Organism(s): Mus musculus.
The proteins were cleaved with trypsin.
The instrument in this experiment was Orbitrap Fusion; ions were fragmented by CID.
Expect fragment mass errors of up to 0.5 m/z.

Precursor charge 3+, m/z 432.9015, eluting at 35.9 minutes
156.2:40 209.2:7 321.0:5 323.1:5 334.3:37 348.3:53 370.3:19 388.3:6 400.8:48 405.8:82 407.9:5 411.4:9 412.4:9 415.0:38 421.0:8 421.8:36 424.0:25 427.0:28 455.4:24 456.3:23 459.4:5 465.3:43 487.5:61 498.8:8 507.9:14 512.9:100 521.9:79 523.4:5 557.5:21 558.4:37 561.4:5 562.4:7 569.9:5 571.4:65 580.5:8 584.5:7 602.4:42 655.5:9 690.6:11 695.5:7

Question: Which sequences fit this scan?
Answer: (tmt)-QEAHFSLVH, almost certain

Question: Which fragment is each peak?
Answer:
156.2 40 y1
209.2 7 unknown
321.0 5 unknown
323.1 5 unknown
334.3 37 unknown
348.3 53 b4++
370.3 19 y6++
388.3 6 unknown
400.8 48 unknown
405.8 82 y7++
407.9 5 unknown
411.4 9 unknown
412.4 9 unknown
415.0 38 unknown
421.0 8 unknown
421.8 36 b5++
424.0 25 unknown
427.0 28 p-H2O+++
455.4 24 y4
456.3 23 unknown
459.4 5 a2
465.3 43 b6++
487.5 61 b2
498.8 8 unknown
507.9 14 unknown
512.9 100 b7-H2O++
521.9 79 b7++
523.4 5 unknown
557.5 21 unknown
558.4 37 b3
561.4 5 unknown
562.4 7 b8-H2O++
569.9 5 unknown
571.4 65 b8++
580.5 8 unknown
584.5 7 y5-H2O
602.4 42 y5
655.5 9 unknown
690.6 11 unknown
695.5 7 b4

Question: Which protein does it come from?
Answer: Myosin-6 (Myh6, Q02566), residues 574 to 582 (other genes whose proteins hold it: 1).

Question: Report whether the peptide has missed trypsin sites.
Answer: None.

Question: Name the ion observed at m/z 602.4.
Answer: m/z 602.4 is due to y5, that is, the last 5 residues (FSLVH), charge 1+.